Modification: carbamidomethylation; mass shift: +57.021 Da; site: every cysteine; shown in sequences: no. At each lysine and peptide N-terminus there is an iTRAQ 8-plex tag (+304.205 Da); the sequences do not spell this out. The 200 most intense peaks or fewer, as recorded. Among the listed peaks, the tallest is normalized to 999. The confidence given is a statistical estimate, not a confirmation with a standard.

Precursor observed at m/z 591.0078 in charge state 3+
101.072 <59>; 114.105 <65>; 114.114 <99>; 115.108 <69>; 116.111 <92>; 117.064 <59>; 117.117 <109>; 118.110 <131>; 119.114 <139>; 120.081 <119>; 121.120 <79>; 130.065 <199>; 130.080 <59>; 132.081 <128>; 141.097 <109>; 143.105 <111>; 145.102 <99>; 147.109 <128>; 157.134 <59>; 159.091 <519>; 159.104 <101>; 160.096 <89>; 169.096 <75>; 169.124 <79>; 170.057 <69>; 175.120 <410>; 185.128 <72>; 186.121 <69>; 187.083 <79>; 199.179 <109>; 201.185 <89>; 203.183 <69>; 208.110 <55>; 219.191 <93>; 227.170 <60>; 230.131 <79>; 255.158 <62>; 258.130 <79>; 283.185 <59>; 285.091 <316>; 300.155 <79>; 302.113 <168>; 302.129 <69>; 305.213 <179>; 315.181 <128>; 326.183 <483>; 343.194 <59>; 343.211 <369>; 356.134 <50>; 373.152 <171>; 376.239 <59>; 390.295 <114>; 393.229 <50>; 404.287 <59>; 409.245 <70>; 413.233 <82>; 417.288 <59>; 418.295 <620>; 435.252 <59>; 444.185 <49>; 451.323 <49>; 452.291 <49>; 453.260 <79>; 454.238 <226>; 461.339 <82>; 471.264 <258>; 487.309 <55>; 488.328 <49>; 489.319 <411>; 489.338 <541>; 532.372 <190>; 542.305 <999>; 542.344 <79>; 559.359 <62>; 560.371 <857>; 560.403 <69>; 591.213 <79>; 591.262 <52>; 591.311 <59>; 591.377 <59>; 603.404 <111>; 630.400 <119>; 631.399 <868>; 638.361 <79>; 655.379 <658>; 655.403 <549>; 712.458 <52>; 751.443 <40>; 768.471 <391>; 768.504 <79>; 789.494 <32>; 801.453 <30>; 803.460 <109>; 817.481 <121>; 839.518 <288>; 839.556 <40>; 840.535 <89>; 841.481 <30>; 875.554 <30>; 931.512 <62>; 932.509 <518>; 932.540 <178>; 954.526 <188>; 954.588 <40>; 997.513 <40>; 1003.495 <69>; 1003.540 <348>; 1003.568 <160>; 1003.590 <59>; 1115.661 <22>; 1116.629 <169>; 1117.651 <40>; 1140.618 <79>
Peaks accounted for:
y1 175.120
y3 343.211
y4 471.264
y5 542.305
y6 655.379
y7 768.471
y8 839.518
y9 954.526
y10 1140.618
b1 418.295
b2 489.338
b3 560.371
b4 631.399
b5 817.481
b6 932.509
b7 1003.540
b8 1116.629
y3-NH3 326.183
y4-NH3 454.238
y6-NH3 638.361
y7-NH3 751.443
a1 390.295
a2 461.339
a3 532.372
a5 789.494
int(AL-CO) 157.134
int(PA) 169.096
int(AL) 185.128
int(DAL) 300.155
int(WD) 302.113
int(AWD) 373.152
int(AAWD) 444.185
immonium Q 101.072
immonium W 159.091
cleaved tag 305.213
tag reporter 114.105
tag reporter 114.114
tag reporter 115.108
tag reporter 116.111
tag reporter 117.117
tag reporter 118.110
tag reporter 119.114
tag reporter 121.120
immonium W 13C 160.096
Ranked matches:
* LAAAWDALIAQPAR [confident]
Elemental formula: C74[13C]7H131N22[15N]O21
Calculated mass: 1770.0095 Da
Matched intensity: 64%
Bonds covered: 12 of 13
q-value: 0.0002
From protein: ADP-dependent glucokinase (Adpgk, Q8VDL4)
Position in protein: 57-70
Observed mass: 1770.002 Da

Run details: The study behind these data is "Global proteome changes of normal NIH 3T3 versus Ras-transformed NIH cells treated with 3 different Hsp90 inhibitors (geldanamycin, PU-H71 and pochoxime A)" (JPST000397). This one is from Mus musculus. Conditions of this sample: material: cultured fibroblast cells; time: 24 h treatment; medium: DMEM with 10% fetal bovine serum; mixed in run: normal NIH-3T3 and Ras-transformed NIH-3T3 cells treated with vehicle (DMSO), geldanamycin, PU-H71 or pochoxime A. The proteins were cleaved with trypsin. MS/MS acquired on TripleTOF 5600.